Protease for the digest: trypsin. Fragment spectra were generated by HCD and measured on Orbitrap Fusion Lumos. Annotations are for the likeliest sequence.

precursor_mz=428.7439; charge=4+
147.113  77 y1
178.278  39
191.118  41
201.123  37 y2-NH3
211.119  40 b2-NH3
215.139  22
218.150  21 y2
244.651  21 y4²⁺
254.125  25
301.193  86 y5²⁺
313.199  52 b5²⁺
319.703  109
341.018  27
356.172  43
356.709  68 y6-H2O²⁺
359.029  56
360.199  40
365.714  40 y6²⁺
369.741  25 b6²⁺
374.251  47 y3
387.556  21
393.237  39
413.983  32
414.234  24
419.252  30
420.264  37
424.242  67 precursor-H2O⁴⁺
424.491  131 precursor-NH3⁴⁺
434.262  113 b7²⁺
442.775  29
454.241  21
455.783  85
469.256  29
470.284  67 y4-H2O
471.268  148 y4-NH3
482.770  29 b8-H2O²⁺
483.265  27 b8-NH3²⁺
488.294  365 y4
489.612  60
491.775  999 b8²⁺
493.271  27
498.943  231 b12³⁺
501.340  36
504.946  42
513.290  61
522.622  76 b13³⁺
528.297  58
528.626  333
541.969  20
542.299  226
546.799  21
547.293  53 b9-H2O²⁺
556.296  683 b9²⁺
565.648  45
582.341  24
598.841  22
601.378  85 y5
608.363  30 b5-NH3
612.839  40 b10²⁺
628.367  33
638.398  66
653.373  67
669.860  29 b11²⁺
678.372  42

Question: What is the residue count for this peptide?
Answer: Peptide length = 14 residues.

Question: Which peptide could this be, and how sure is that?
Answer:
1. ARLQRLEDELNRAK, probability 99%
Further peaks fit a co-eluting peptide: AFHLLQK, 2+, precursor 428.76. Ions: 356.172 b3; 469.256 b4; 501.340 y4; 582.341 b5; 638.398 y5